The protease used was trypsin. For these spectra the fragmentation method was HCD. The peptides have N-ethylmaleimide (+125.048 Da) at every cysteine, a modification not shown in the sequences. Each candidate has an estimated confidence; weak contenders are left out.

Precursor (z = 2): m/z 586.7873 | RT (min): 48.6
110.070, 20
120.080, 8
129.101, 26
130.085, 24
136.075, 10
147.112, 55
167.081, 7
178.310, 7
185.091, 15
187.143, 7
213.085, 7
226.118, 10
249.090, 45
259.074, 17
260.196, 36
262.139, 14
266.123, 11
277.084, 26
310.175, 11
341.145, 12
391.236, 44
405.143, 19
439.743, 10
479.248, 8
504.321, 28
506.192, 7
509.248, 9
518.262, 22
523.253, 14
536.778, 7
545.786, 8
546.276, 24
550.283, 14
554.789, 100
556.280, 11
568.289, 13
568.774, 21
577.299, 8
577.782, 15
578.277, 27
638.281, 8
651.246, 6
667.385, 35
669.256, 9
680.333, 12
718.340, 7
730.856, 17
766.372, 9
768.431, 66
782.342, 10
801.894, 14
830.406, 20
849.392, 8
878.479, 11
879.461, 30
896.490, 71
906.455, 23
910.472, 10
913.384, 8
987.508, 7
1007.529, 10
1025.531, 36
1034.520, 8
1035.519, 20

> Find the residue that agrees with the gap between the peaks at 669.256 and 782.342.
They sit 113.086 apart, and that matches leucine or isoleucine (L/I) (residue mass 113.084).

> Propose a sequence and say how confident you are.
M[Oxidation]EQTYIMIK [99%]

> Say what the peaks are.
precursor-CH4SO²⁺ = 554.789, y(7) = 896.490, y(6) = 768.431, y(1) = 147.112, a(2) = 249.090, y(3) = 391.236, y(2) = 260.196, y(8) = 1025.531, y(5) = 667.385, y(7)-NH3 = 879.461, y(4) = 504.321, precursor-NH3²⁺ = 578.277, b(2) = 277.084, y(1)-H2O = 129.101, y(1)-NH3 = 130.085, b(3) = 405.143, b(2)-H2O = 259.074, precursor-H2O²⁺ = 577.782, b(3)-CH4SO = 341.145, y(7)-H2O = 878.479, b(6) = 782.342, y(7)-H2O²⁺ = 439.743, imm(Y) = 136.075, y(8)-H2O = 1007.529, b(5) = 669.256, b(7) = 913.384, b(6)-CH4SO = 718.340, b(2)-CH4SO = 213.085, b(4) = 506.192, b(5)-H2O = 651.246